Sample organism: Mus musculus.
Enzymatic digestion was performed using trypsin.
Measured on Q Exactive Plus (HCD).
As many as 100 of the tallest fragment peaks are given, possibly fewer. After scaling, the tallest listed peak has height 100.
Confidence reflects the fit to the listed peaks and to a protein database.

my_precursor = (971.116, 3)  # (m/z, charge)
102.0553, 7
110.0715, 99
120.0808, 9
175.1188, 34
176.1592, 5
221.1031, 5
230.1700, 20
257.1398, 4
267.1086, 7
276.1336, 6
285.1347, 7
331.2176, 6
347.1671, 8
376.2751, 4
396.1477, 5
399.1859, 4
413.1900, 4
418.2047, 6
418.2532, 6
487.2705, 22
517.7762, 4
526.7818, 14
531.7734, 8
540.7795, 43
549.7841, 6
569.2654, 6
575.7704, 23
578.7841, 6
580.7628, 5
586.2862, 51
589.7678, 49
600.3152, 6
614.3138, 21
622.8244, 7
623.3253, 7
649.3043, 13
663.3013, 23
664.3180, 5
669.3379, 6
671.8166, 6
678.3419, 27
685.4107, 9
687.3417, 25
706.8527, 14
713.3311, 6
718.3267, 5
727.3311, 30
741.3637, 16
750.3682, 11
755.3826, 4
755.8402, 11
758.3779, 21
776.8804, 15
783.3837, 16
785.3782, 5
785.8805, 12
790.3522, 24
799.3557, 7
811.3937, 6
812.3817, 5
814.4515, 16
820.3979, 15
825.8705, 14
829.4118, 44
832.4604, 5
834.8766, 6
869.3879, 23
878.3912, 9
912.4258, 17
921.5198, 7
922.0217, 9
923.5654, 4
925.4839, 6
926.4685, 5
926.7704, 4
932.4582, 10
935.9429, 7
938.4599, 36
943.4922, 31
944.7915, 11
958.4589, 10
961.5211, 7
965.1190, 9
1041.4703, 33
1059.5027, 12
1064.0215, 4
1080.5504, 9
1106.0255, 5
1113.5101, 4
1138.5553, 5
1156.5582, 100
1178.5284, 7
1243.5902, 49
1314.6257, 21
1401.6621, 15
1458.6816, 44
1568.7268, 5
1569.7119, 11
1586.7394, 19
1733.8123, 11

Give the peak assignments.
mz,ion
175.12,y1
347.17,y3
418.20,y4
687.34,y7
758.38,y8
829.41,y9
958.46,y10
1059.50,y11
1156.56,y12
578.78,y12++
1243.59,y13
1314.63,y14
1401.66,y15
1458.68,y16
1586.74,y17
1733.81,y18
935.94,y19++
331.22,b1
418.25,b2
783.38,b5
912.43,b6
1041.47,b7
1178.53,b8
589.77,b8++
663.30,b9++
727.33,b10++
755.84,b11++
799.36,b12++
834.88,b13++
878.39,b14++
569.27,y6-NH3
285.13,y6-NH3++
812.38,y9-NH3
1138.56,y12-H2O
649.30,y14-NH3++
1568.73,y17-H2O
1569.71,y17-NH3
487.27,b3-H3PO4
685.41,b5-H3PO4
814.45,b6-H3PO4
943.49,b7-H3PO4
1080.55,b8-H3PO4
540.78,b8-H3PO4++
580.76,b8-H2O++
614.31,b9-H3PO4++
678.34,b10-H3PO4++
718.33,b10-H2O++
706.85,b11-H3PO4++
750.37,b12-H3PO4++
790.35,b12-H2O++
785.88,b13-H3PO4++
825.87,b13-H2O++
869.39,b14-H2O++
1064.02,b19-H3PO4++
938.46,precursor-H3PO4+++
965.12,precursor-H2O+++
267.11,EH internal
276.13,FQ internal
396.15,EEH internal
399.19,PTEA internal
413.19,HFQ internal
102.06,immonium E
110.07,immonium H
120.08,immonium F
230.17,tag ion

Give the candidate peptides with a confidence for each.
1. (+229.16)-TSS(+79.97)VVEEHFQGSASPTEAATPAAGDR [strong]
2. (+229.16)-TS(+79.97)SVVEEHFQGSASPTEAATPAAGDR [very weak]

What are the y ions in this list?
y1, y3, y4, y7, y8, y9, y10, y11, y12, y13, y14, y15, y16, y17, y18 and y19.

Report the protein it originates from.
Zinc finger ZZ-type and EF-hand domain-containing protein 1 (Zzef1, Q5SSH7), residues 1462 to 1487.